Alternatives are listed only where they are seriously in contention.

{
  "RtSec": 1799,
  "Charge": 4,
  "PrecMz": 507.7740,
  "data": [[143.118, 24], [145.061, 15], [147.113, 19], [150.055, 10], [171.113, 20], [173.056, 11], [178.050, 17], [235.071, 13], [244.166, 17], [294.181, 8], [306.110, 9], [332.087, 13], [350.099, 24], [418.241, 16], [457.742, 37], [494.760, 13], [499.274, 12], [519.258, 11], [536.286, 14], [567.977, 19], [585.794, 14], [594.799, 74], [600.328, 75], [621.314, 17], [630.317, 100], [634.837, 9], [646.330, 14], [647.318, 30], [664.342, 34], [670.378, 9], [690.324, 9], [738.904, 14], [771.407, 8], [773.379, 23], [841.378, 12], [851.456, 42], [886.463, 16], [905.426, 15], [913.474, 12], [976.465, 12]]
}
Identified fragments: 418.241 (y(4)); 670.378 (y(13)++); 738.904 (y(14)++ +H); 851.456 (y(16)++ +PQ); 567.977 (y(16)+++); 600.328 (y(17)+++ +P)
Rank 1: ASAPPQHQERPGAVAIGSVR (0.55)
Neutral mass: 2027.067 Da

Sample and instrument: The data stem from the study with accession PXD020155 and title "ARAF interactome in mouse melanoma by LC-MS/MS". The sample analysed here came from Mus musculus. NP40 lysis; anti-ARAF immunoprecipitation with protein-A magnetic beads; on-bead trypsin/LysC digestion; C18 StageTip desalting; nanoLC on a 50 cm C18 column; Q Exactive HF-X, data-dependent top-20 HCD, label-free. Experimental condition: strain: NRAS-mutated mouse melanoma cells; material: cultured melanoma cells; medium: HAM F-12 with 10% fetal bovine serum; extract: anti-ARAF immunoprecipitation, on-bead tryptic digest. For digestion, trypsin was used. The spectra come from Q Exactive HF-X, and fragmentation was by HCD.